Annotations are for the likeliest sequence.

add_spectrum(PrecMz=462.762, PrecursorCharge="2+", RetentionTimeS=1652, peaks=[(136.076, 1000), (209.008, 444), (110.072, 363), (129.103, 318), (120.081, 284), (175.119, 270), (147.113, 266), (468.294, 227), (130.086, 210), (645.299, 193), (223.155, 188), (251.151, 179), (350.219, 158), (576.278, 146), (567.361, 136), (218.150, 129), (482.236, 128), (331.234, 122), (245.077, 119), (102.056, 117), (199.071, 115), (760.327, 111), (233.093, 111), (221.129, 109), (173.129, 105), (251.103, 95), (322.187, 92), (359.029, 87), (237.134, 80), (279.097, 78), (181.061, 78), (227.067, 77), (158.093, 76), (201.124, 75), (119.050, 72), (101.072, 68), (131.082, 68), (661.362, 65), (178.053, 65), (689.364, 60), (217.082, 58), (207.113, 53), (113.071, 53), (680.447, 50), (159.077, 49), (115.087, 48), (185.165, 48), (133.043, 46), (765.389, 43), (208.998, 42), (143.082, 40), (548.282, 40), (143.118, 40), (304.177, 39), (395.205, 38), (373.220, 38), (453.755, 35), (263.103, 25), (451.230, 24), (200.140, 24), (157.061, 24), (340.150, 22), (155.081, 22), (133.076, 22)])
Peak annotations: 147.11 -> y1 +K, 218.15 -> y2 +A, 331.23 -> y3 +I, 468.29 -> y4 +H, 567.36 -> y5 +V, 680.45 -> y6 +L, 245.08 -> b2 +ED, 129.10 -> y1-H2O, 130.09 -> y1-NH3, 200.14 -> y2-H2O, 201.12 -> y2-NH3, 227.07 -> b2-H2O, 340.15 -> b3-H2O, 576.28 -> b5-H2O, 689.36 -> b6-H2O, 102.06 -> a1, 217.08 -> a2, 453.76 -> parent-H2O++, 322.19 -> internal HIA, 350.22 -> internal LVH, 110.07 -> immonium H
Suggested sequence: EDLVHIAK
Match confidence: 99%
PTMs: none
Share of listed intensity explained: 37%
Backbone bonds with an ion: 6 of 7
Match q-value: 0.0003
Observed mass: 923.509 Da
Residues the ladder does not order: E1-D2

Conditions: The specimen is from Macrostomum lignano. The peptides come from proteins digested with trypsin. Instrument used: Q Exactive. Fragmentation used: HCD.